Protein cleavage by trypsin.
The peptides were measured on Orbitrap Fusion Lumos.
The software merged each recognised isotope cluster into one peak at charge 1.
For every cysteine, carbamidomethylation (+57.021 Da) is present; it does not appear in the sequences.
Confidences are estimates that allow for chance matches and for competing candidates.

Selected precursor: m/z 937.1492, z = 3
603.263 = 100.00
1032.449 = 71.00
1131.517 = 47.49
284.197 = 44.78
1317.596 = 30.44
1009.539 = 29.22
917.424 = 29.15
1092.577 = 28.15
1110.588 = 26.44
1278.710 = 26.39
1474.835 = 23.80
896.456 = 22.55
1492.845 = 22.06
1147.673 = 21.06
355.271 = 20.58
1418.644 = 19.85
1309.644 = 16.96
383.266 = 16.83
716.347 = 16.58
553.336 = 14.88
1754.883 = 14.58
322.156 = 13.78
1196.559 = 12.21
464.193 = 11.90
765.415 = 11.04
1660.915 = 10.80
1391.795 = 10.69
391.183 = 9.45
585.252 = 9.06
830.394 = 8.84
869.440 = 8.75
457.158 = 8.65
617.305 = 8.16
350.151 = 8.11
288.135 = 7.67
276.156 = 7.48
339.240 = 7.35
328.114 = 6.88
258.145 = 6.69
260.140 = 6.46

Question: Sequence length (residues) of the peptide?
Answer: Residues: 25.

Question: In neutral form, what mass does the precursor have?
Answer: Multiplying (m/z − 1.00728) by 3 gives a neutral mass of 2808.426 Da.

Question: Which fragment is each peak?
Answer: 276.156 y2, 391.183 y3, 603.263 y5, 716.347 y6, 830.394 y7, 917.424 y8, 1032.449 y9, 1131.517 y10, 1317.596 y11, 1418.644 y12, 284.197 b3, 383.266 b4, 1147.673 b11, 1278.710 b12, 1391.795 b13, 1492.845 b14, 258.145 y2-H2O, 585.252 y5-H2O, 1474.835 b14-H2O, 1660.915 b15-H2O, 355.271 a4, 260.140 int(TW-CO), 288.135 int(TW), 328.114 int(DPD), 339.240 int(PLK), 457.158 int(PDDE), 553.336 int(PLKVD)

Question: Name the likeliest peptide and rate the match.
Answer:
* IGLVPLKVDPDMLTWVDSNLPDDEK, probability 0.99